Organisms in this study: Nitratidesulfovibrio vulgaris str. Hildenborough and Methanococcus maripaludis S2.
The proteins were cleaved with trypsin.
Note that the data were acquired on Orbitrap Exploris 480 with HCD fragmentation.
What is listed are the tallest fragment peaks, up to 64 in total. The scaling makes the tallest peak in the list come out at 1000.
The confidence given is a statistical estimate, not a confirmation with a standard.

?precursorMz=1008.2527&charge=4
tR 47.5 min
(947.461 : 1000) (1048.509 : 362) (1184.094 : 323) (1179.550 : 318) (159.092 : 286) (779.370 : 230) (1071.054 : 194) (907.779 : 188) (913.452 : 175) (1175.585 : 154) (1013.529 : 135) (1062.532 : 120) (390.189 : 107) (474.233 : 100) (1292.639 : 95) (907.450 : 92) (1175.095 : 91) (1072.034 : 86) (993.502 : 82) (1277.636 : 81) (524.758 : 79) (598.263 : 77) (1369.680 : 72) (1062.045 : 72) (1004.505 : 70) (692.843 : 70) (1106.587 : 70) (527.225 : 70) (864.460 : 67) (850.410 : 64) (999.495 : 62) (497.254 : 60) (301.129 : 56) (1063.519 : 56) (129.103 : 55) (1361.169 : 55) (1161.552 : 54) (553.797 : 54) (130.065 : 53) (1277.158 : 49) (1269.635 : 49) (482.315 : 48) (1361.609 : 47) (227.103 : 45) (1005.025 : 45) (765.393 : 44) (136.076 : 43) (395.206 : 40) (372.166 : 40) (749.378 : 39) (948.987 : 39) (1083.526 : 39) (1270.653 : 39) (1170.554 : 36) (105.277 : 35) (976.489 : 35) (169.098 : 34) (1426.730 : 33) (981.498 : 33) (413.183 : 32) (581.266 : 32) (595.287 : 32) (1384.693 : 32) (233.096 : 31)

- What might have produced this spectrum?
  QLHESGLVELYDLSAKLEDPEWNALMTPAPSAEYGR [confident]

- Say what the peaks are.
  136.076: Imm-Y | 159.092: Imm-W | 169.098: internal PA | 227.103: internal PE | 233.096: internal MT | 301.129: internal WN | 372.166: internal WNA | 390.189: y7^2 | 395.206: y3 | 413.183: internal PEW | 474.233: y9^2 | 497.254: b9^2 | 524.758: y10^2 | 527.225: internal PEWN | 553.797: b10^2 | 595.287: b5 | 598.263: internal PEWNA | 692.843: b12^2 | 749.378: b13^2 | 765.393: b7 | 779.370: y7 | 850.410: y8 | 864.460: b8 | 913.452: b24^3 | 947.461: y9 | 993.502: b9 | 1005.025: b18-NH3^2 | 1013.529: b18^2 | 1048.509: y10 | 1062.045: b19-H2O^2 | 1062.532: b19-NH3^2 | 1071.054: b19^2 | 1106.587: b10 | 1175.095: b21-H2O^2 | 1175.585: b21-NH3^2 | 1179.550: y11 | 1184.094: b21^2 | 1292.639: y12 | 1361.169: b24-NH3^2 | 1369.680: b24^2

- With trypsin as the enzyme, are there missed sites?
  1 missed, following K16.